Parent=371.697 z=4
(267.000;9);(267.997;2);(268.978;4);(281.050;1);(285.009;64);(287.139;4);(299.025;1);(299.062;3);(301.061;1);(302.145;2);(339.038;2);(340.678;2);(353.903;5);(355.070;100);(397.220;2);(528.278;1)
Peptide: LREEYIEGYRR 90%
Mods: none
Chemical formula: C65H102N20O20
Calculated mass: 1482.7579 Da
Explained intensity: 3%
Cleavages seen: 3 of 10
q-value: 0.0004
Source protein: UPF0291 protein SPD_1303 (SPD_1303, Q04JM9)
Protein positions: 32-42
Organism: Streptococcus pneumoniae
Observed mass: 1482.759 Da
Residues whose order the peaks leave open: L1-E4, E7-R11
Ion assignments: 340.678 y_5^2 | 397.220 y_6^2 | 528.278 b_4

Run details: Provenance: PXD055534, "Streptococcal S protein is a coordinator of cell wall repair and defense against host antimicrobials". The biological material was derived from Streptococcus pneumoniae D39. Cells grown in C+Y to OD600 0.2, detergent lysis and sonication, GFP-Trap pull-down; on-bead miST digestion (deoxycholate, chloroacetamide, Trypsin/LysC), SCX desalting; LC-MS/MS on Orbitrap Exploris 480. Proteins were cut into peptides with trypsin. Instrument: Orbitrap Exploris 480.